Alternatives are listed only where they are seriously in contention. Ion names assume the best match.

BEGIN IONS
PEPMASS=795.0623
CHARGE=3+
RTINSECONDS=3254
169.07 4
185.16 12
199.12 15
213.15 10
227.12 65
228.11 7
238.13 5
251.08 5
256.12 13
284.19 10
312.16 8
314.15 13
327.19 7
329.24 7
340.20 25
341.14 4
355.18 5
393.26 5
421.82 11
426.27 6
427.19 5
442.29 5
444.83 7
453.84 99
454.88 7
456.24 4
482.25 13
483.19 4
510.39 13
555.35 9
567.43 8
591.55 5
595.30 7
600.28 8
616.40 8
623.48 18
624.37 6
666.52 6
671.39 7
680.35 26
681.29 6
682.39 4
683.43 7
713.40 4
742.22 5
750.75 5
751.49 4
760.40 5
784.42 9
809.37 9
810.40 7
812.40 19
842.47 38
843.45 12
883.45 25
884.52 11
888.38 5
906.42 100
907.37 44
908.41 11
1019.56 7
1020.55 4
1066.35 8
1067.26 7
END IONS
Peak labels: y3 +M[Oxidation]VK (393.26), y5^2+ +TE (312.16), y6 +G (680.35), y7 +E (809.37), y8 +P (906.42), y8^2+ (453.84), y9 +I (1019.56), y9^2+ (510.39), y11^2+ +PE (623.48), b2 +LV (213.15), b3 +A (284.19), b4 +A (355.18), b5 +A (426.27), b6 +E (555.35), b7 +Q (683.43), b8 +E (812.40), b9 +A (883.45), y8-H2O (888.38), a2 (185.16), a3 (256.12), a4 (327.19), a8 (784.42), y6 M+1 (681.29), b9 M+1 (884.52), y8 M+1 (907.37), y9 M+1 (1020.55)
Sequence: LVAAAEQEAPASPEIPEGTEM[Oxidation]VK, probability 0.99
PTMs: oxidation on M21; Calculated monoisotopic mass: 2382.1625 Da; Explained intensity: 57%; Backbone bonds with an ion: 15 of 22; Order not shown by the fragments: L1-V2, P10-S12, P13-E14, T19-E20, M21-K23

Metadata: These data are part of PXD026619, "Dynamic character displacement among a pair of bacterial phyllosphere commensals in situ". Organisms in this study: Rhizobium sp. Leaf68 and Sphingomonas sp. Leaf257. The digesting enzyme was trypsin. Run on Orbitrap Fusion, fragmented with HCD. MS2 resolution: low (0.5 m/z tolerance).